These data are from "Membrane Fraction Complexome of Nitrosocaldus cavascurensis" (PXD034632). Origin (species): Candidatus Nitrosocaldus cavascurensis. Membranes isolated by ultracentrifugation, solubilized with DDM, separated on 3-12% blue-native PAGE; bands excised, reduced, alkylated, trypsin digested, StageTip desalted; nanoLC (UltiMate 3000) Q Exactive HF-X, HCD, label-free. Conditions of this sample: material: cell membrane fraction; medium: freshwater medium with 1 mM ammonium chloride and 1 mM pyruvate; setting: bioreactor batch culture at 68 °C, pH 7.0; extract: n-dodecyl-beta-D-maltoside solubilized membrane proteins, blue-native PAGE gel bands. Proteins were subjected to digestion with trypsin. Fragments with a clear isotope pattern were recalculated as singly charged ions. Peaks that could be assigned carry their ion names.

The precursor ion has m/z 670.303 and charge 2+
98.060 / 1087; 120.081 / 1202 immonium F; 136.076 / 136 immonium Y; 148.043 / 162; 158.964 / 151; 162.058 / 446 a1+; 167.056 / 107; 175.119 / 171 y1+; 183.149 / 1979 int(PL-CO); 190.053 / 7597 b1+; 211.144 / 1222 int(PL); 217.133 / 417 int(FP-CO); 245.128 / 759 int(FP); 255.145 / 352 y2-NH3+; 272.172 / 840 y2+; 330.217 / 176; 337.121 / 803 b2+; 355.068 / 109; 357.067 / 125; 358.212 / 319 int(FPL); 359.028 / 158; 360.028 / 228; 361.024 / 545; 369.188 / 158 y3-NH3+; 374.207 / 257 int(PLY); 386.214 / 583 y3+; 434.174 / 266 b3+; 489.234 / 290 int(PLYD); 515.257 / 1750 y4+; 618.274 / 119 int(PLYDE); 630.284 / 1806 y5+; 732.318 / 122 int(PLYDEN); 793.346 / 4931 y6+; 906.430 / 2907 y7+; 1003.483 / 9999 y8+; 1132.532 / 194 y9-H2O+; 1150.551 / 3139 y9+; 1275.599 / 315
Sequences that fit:
1. (+42.01)-M(+15.99)FPLYDENPR (99%)
PTMs: acetylation on the N-terminus and oxidation on M1 | Monoisotopic mass: 1338.5914 Da | Cleavages seen: 9 of 9 | Source protein: SHSP domain-containing protein (NCAV_0090, A0A2K5ANR7) | Residues: 1-10 | Protein's organism: Candidatus Nitrosocaldus | Order not fixed by the main ion series: none